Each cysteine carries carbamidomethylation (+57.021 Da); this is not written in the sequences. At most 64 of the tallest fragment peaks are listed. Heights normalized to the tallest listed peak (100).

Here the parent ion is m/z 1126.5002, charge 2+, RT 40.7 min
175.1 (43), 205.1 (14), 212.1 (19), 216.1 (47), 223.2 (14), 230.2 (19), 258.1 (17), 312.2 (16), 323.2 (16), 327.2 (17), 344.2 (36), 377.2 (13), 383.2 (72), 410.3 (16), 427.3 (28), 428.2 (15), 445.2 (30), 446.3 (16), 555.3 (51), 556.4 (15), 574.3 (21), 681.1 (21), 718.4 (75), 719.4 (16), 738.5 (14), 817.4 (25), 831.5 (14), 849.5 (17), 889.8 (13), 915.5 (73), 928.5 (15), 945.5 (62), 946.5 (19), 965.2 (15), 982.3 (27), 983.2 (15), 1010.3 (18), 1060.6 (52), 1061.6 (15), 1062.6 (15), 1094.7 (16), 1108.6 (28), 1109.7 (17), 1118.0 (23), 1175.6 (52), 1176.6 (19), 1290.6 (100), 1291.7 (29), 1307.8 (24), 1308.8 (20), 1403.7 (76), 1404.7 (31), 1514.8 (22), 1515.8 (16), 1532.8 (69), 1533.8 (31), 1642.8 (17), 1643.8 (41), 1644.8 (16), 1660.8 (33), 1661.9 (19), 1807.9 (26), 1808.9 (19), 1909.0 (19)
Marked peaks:
175.1  y1 +R
312.2  y2 +H
383.2  y3 +A
555.3  y5 +GD
718.4  y6 +Y
817.4  y7 +V
945.5  y8 +Q
1060.6  y9 +D
1175.6  y10 +D
1290.6  y11 +D
1403.7  y12 +L
1532.8  y13 +E
1660.8  y14 +Q
1807.9  y15 +F
1909.0  y16 +T
216.1  b2 +SQ
344.2  b3 +Q
445.2  b4 +T
849.5  b7 +FQE
928.5  y8-NH3
1514.8  y13-H2O
1642.8  y14-H2O
1643.8  y14-NH3
327.2  b3-NH3
427.3  b4-H2O
574.3  b5-H2O
831.5  b7-H2O
556.4  y5 isotope
719.4  y6 isotope
946.5  y8 isotope
1061.6  y9 isotope
1176.6  y10 isotope
1291.7  y11 isotope
1404.7  y12 isotope
1515.8  y13-H2O isotope
1533.8  y13 isotope
1644.8  y14-NH3 isotope
1661.9  y14 isotope
1808.9  y15 isotope
Proposed sequence: SQQTFQELDDDQVYGDAHR
Assignment confidence: 0.99
Modified residues: none
Molecular formula: C94H138N28O37
Calculated monoisotopic mass: 2250.9778 Da
Explained intensity: 73%
Bond coverage: 16 of 18
Protein: Uncharacterized protein (Tb05.29K2.760, Q57VV7)
Species: Trypanosoma brucei
Measured neutral mass: 2250.986 Da

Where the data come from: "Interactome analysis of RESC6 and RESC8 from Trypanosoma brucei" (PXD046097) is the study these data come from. The origin of the sample is Trypanosoma brucei. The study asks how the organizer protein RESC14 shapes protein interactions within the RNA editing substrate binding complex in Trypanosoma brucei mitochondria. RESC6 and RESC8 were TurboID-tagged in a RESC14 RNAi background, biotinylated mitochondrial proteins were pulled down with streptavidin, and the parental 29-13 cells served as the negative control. Biotin labelling (100 µM, 20 min), mitochondrial isolation, streptavidin bead pulldown, SDS-aided on-bead precipitation and trypsin digestion; nano-LC on a 65 cm CSH C18 column, Orbitrap Fusion Lumos, DDA with HCD and ion trap MS2. Recorded for this sample: strain: procyclic form 29-13; material: mitochondrial extract; extract: streptavidin pulldown of biotinylated proteins; genotype: RESC8-TurboID, RESC14 RNAi. Protease for the digest: trypsin. Peptides were fragmented with HCD and the spectra were recorded on Orbitrap Fusion Lumos. Fragment tolerance: 0.5 m/z.